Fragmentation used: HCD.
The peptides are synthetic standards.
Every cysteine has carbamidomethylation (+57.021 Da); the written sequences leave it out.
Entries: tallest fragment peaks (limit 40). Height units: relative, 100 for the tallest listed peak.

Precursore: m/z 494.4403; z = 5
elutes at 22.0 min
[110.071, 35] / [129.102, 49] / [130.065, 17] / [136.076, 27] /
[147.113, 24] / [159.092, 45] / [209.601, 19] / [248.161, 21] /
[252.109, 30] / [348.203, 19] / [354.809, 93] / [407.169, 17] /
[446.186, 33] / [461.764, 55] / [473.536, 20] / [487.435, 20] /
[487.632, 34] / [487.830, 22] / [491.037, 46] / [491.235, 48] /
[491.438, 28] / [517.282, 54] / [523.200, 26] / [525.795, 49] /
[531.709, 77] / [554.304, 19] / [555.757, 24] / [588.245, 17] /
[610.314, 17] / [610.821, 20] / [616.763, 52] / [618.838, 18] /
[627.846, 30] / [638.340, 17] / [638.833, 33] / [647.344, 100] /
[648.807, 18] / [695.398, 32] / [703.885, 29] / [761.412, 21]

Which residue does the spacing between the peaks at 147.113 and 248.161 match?
The gap is 101.048, which matches threonine (T), residue mass 101.048.

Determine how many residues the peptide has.
Length: 21 residues.

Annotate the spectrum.
y11++ at 647.344, b9+++ at 354.809, b9++ at 531.709, y8++ at 461.764, y9-NH3++ at 517.282, b11++ at 616.763, y1-H2O at 129.102, y9++ at 525.795, precursor-NH3^5 M+1 at 491.235, precursor-NH3^5 at 491.037, immonium W at 159.092, immonium H at 110.071, y11-NH3++ at 638.833, b4 at 446.186, y6 at 695.398, b2 at 252.109, y12++ at 703.885, precursor-NH3^5 M+2 at 491.438, immonium Y at 136.076, b9-NH3++ at 523.200, y1 at 147.113, y2 at 248.161, y13++ at 761.412, b12+++ at 473.536, y10-NH3++ M+1 at 610.821, y6++ at 348.203, y10++ at 618.838, y10-NH3++ at 610.314, y11-H2O++ at 638.340, b10++ at 588.245

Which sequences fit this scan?
NHGHYSNHDLGWQNLGRPHTK
Estimated probability: 99%

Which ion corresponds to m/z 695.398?
Peak at m/z 695.398, assigned y6: the last 6 residues (GRPHTK), charge 1+.